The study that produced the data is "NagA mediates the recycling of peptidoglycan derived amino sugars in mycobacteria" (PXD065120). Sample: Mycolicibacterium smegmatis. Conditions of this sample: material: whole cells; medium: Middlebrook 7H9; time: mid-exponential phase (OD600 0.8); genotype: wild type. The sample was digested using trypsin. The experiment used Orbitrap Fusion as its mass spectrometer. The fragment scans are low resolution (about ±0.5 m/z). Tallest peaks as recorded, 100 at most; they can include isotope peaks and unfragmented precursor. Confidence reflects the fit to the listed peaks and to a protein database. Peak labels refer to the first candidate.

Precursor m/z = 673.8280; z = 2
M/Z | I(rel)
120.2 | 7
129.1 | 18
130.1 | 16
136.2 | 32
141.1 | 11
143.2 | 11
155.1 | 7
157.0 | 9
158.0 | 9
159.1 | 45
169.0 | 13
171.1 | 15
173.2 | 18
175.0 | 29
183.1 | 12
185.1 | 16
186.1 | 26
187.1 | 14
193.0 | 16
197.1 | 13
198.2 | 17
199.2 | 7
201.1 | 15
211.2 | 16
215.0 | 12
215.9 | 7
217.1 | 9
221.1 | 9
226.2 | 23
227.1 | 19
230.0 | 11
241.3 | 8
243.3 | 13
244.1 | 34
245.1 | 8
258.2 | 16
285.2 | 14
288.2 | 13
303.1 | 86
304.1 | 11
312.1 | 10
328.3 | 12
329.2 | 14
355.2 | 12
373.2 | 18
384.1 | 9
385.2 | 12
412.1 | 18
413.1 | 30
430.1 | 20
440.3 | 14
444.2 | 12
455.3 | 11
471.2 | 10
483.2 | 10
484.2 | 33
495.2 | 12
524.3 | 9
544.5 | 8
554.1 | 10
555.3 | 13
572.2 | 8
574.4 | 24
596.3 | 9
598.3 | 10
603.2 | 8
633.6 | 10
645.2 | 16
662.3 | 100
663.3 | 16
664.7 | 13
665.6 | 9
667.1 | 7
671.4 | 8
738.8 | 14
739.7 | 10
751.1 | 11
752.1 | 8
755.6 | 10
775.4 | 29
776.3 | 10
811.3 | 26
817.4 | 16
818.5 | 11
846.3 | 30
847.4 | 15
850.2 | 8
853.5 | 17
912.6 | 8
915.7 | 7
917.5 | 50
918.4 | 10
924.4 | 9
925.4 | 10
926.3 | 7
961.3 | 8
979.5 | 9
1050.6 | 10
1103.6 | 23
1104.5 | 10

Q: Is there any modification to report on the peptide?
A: The answer is no.

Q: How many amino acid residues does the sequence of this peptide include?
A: It contains 11 residues.

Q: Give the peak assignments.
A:
175.0: y1
303.1: y2
662.3: y5
775.4: y6
846.3: y7
917.5: y8
1103.6: y9
244.1: b2
430.1: b3
572.2: b5
412.1: b3-H2O
413.1: b3-NH3
483.2: b4-H2O
484.2: b4-NH3
664.7: precursor-H2O^2
120.2: imm F
159.1: imm W
663.3: y5 M+1
776.3: y6 M+1
847.4: y7 M+1
918.4: y8 M+1
1104.5: y9 M+1

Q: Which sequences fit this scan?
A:
1. QDWAALPFDQR, high, 99%

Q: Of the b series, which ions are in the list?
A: b2, b3 and b5.